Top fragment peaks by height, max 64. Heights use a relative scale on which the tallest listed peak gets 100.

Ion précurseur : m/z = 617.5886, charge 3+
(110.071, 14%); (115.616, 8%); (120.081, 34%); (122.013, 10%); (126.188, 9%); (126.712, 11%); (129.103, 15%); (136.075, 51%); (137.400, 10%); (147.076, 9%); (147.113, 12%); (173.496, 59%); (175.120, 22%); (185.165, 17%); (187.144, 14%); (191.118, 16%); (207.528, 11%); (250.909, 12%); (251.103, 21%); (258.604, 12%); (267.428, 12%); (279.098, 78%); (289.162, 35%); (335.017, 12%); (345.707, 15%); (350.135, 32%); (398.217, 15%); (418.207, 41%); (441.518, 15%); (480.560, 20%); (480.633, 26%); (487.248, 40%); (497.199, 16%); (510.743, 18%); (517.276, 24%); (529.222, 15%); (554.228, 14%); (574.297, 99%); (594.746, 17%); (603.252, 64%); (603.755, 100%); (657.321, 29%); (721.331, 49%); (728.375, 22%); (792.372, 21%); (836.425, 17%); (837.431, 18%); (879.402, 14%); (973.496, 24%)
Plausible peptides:
* YDAFGEDSSSAM[Oxidation]GVENR, confident
Calculated monoisotopic mass: 1849.7425 Da; Share of listed intensity explained: 45%; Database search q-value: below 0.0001; Protein match: Nucleolar protein 58 (NOP58, Q9Y2X3); Location: 372-388; Species: Homo sapiens; Residues the ladder does not order: Y1-D2, E6-S9
Labelled peaks: {"y1": 175.12, "y2": 289.16, "y3": 418.21, "y4": 517.28, "y5": 574.30, "y6": 721.33, "y7": 792.37, "y8": 879.40, "b2": 279.10, "b3": 350.14, "b4": 497.20, "b5": 554.23, "y7-CH4SO": 728.38, "a2": 251.10, "imm. F": 120.08, "imm. Y": 136.08}

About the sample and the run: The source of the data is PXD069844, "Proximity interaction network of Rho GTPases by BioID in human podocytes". The sample originates from Homo sapiens. Proteolysis: trypsin. What were the spectra measured on? Orbitrap Fusion.